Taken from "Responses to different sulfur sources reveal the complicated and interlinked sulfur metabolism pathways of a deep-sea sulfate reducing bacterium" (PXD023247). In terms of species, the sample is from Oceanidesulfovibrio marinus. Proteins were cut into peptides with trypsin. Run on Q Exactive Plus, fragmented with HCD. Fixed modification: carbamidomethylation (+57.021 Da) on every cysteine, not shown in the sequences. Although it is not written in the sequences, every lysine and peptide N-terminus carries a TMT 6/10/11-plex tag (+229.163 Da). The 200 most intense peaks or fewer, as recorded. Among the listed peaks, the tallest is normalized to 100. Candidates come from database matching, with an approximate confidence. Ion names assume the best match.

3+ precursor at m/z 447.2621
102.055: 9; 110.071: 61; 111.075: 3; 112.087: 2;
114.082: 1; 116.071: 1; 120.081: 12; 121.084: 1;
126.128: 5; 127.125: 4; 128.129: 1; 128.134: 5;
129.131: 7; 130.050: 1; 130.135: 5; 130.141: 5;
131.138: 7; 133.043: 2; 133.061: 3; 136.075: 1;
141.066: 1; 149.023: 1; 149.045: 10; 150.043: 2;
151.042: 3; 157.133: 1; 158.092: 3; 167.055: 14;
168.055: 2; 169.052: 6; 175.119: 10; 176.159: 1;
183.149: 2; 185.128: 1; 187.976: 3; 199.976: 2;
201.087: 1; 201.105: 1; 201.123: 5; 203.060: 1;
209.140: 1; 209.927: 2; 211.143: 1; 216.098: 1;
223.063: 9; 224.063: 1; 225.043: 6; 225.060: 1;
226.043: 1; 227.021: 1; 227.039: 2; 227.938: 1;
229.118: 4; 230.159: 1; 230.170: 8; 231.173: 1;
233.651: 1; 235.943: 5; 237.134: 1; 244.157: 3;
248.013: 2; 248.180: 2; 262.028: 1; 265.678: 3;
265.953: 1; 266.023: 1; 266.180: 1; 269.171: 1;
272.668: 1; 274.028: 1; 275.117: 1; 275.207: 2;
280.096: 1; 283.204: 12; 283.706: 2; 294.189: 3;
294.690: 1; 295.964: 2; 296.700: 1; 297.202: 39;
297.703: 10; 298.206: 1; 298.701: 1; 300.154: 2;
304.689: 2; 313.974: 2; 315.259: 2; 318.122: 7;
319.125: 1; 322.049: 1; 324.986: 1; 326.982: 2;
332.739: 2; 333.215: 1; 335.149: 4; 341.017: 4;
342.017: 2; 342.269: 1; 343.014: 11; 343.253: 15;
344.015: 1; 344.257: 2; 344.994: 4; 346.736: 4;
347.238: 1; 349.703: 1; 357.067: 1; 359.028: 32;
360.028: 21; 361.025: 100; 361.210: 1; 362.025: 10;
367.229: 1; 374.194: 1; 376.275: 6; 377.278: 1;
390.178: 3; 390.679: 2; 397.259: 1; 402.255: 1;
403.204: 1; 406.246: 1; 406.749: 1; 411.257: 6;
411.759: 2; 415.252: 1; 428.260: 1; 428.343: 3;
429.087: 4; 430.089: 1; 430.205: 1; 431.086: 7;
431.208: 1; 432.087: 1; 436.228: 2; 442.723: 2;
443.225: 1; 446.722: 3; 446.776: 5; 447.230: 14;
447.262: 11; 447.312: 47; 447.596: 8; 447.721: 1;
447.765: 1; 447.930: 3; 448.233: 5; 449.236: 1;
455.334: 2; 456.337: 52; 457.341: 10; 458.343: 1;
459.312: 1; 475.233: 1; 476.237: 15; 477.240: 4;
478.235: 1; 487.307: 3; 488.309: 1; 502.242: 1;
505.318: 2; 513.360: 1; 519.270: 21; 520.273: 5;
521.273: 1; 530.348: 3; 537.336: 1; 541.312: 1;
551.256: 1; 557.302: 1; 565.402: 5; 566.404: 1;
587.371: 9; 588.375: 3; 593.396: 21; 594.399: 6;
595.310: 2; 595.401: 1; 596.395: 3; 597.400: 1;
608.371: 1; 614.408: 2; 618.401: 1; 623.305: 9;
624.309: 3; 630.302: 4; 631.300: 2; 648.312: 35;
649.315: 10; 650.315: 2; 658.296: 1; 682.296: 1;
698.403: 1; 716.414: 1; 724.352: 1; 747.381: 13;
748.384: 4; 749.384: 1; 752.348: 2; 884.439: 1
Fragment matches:
| m/z | ion |
|---|---|
| 175.119 | y1 +R |
| 335.149 | y2 +C |
| 519.270 | y4 +AI |
| 648.312 | y5 +E |
| 747.381 | y6 +V |
| 374.194 | y6 2+ |
| 884.439 | y7 +H |
| 442.723 | y7 2+ |
| 343.253 | b1 +L |
| 456.337 | b2 +L |
| 593.396 | b3 +H |
| 297.202 | b3 2+ |
| 346.736 | b4 2+ +V |
| 411.257 | b5 2+ +E |
| 158.092 | y1-NH3 |
| 318.122 | y2-NH3 |
| 431.208 | y3-NH3 |
| 502.242 | y4-NH3 |
| 630.302 | y5-H2O |
| 402.255 | b5-H2O 2+ |
| 315.259 | a1 |
| 428.343 | a2 |
| 565.402 | a3 |
| 447.262 | precursor 3+ |
| 157.133 | internal AI-CO |
| 185.128 | internal AI |
| 201.087 | internal EA |
| 201.123 | internal VE-CO |
| 209.140 | internal HV-CO |
| 229.118 | internal VE |
| 237.134 | internal HV |
| 300.154 | internal VEA |
| 102.055 | immonium E |
| 110.071 | immonium H |
| 112.087 | immonium R-NH3 |
| 133.043 | immonium C(cam) |
| 230.170 | tag ion |
| 126.128 | reporter ion |
| 127.125 | reporter ion |
| 128.129 | reporter ion |
| 128.134 | reporter ion |
| 129.131 | reporter ion |
| 130.135 | reporter ion |
| 130.141 | reporter ion |
| 131.138 | reporter ion |
| 111.075 | immonium H iso1 |
| 231.173 | tag ion iso1 |
| 297.703 | b3 2+ iso1 |
| 298.206 | b3 2+ iso2 |
| 319.125 | y2-NH3 iso1 |
| 344.257 | b1 iso1 |
| 347.238 | b4 2+ iso1 |
| 411.759 | b5 2+ iso1 |
| 443.225 | y7 2+ iso1 |
| 447.596 | precursor 3+ iso1 |
| 447.930 | precursor 3+ iso2 |
| 457.341 | b2 iso1 |
| 458.343 | b2 iso2 |
| 520.273 | y4 iso1 |
| 521.273 | y4 iso2 |
| 566.404 | a3 iso1 |
| 594.399 | b3 iso1 |
| 595.401 | b3 iso2 |
| 631.300 | y5-H2O iso1 |
| 649.315 | y5 iso1 |
| 650.315 | y5 iso2 |
| 748.384 | y6 iso1 |
| 749.384 | y6 iso2 |
Assignment: LLHVEAICR [99%]
Monoisotopic mass: 1338.7645 Da; Mass error: -0.0 ppm; Bond coverage: 7 of 8; Observed mass: 1338.764 Da; Stretches of unproven order: A6-I7